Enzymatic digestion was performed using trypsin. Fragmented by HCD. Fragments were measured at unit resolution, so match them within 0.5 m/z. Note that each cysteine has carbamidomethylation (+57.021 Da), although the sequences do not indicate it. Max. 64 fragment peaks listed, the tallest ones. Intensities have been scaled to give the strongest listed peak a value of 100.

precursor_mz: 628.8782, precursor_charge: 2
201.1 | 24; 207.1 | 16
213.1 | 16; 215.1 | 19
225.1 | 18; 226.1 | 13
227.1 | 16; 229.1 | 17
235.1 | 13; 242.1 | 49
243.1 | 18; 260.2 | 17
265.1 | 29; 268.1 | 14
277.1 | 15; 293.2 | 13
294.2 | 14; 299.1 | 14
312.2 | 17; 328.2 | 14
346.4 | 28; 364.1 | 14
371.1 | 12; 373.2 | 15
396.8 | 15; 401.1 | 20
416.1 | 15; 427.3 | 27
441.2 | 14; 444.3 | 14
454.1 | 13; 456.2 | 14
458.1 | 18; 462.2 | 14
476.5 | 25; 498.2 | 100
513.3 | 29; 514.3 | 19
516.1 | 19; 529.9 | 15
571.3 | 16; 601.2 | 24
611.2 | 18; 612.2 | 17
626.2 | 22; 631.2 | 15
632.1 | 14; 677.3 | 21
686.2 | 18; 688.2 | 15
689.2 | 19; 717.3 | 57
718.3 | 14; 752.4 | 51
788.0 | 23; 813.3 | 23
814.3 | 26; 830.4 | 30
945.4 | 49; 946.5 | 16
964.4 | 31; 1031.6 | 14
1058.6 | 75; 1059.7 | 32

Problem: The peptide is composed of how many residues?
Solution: Residues: 12.

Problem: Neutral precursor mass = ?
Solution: Multiplying (m/z − 1.00728) by 2 gives a neutral mass of 1255.742 Da.

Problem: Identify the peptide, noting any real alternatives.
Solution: VVLDISGEALLK (secure)

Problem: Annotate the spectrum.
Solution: 242.1 [y2-H2O], 260.2 [y2], 312.2 [b3], 373.2 [y3], 427.3 [b4], 444.3 [y4], 529.9 [y10²⁺], 717.3 [y7], 718.3 [y7+i], 813.3 [b8], 830.4 [y8], 945.4 [y9], 946.5 [y9+i], 1058.6 [y10], 1059.7 [y10+i]